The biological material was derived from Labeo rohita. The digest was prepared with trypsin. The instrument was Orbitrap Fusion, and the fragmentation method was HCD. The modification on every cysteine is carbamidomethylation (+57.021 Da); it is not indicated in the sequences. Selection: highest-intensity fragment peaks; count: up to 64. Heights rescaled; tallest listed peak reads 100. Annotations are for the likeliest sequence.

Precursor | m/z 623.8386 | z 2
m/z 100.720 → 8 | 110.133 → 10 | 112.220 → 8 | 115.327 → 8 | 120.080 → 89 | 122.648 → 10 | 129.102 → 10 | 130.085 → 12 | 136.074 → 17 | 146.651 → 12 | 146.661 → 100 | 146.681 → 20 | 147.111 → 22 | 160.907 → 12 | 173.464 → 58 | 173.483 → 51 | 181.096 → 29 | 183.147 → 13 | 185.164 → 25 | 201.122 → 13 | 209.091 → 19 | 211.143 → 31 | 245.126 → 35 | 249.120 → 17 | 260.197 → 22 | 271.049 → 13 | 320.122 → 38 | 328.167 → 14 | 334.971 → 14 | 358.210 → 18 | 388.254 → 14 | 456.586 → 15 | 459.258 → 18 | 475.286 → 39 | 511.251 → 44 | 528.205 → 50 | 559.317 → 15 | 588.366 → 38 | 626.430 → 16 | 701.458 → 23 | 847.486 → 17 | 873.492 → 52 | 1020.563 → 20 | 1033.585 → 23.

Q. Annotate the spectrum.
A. 120.080 [imm F] | 129.102 [y1-H2O+] | 130.085 [y1-NH3+] | 147.111 [y1+] | 209.091 [b2-H2O+] | 260.197 [y2+] | 320.122 [internal-FGD] | 388.254 [y3+] | 475.286 [y4+] | 528.205 [b5-H2O+] | 559.317 [y10++] | 588.366 [y5+] | 701.458 [y6+] | 873.492 [y8+] | 1020.563 [y9+]

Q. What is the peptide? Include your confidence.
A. EPFGDILSQLK
Confidence in the match: 99%

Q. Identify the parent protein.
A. NAD(P)H-hydrate epimerase (APOA1BP, A0A498M809), residues 192 to 202 (shared; other genes: 1).

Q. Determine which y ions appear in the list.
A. y1, y2, y3, y4, y5, y6, y8, y9 and y10.

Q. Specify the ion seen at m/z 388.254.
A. m/z 388.254 corresponds to y3+, i.e. the last 3 residues (QLK), charge 1+.

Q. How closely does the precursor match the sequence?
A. With a calculated m/z of 623.8375, the error comes to +1.7 ppm.